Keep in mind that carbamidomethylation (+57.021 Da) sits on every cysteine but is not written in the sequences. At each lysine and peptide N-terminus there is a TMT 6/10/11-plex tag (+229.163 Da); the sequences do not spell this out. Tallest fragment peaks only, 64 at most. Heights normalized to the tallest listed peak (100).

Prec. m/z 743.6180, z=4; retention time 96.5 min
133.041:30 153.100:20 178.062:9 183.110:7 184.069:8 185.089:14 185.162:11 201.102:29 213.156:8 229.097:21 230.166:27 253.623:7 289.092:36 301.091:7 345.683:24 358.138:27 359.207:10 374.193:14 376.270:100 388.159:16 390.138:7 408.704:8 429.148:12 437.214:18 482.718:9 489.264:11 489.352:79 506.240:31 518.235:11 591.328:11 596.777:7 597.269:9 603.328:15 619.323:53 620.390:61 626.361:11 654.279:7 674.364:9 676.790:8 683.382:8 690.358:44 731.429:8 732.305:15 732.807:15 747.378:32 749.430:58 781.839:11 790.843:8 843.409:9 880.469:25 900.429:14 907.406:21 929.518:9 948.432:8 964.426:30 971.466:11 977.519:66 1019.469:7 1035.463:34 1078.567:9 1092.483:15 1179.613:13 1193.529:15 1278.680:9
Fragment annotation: {"imm(C(cam))": 133.041, "VI-CO internal": 185.162, "PM-CO internal": 201.102, "VI internal": 213.156, "PM internal": 229.097, "tag ion": 230.166, "CQ internal": 289.092, "PME internal": 358.138, "b1+": 359.207, "y1+": 376.270, "CQV internal": 388.159, "TCQ internal": 390.138, "y6++": 489.264, "y2+": 489.352, "b2+": 506.240, "a3+": 591.328, "b3+": 619.323, "y3+": 620.390, "b4-CH4SO+": 626.361, "b5-CH4SO+": 683.382, "b4+": 690.358, "b5+": 747.378, "y4+": 749.430, "b6-CH4SO+": 843.409, "y5+": 880.469, "b7-CH4SO+": 900.429, "b6+": 907.406, "b7+": 964.426, "b8-CH4SO+": 971.466, "y6+": 977.519, "b8+": 1035.463, "y7+": 1078.567, "b9+": 1092.483, "y8+": 1179.613, "b10+": 1193.529, "y9+": 1278.680}
Proposed sequence: EM[Oxidation]LAGCGAGTCQVIVTTPMEMLK [almost certain]
PTMs: oxidation on M2 | Monoisotopic mass: 2970.4763 Da | Precursor error: -11.2 ppm | Intensity explained: 76%

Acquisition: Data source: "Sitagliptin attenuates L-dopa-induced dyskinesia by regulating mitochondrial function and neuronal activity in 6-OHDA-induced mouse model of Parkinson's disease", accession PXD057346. Taxon: Mus musculus. Sample details: run type: fraction series; material: striatum; mixed conditions: vehicle + L-dopa and sitagliptin + L-dopa; fraction: fraction 11. The proteins were cleaved with trypsin. Instrument and fragmentation method: Orbitrap Exploris 240, HCD.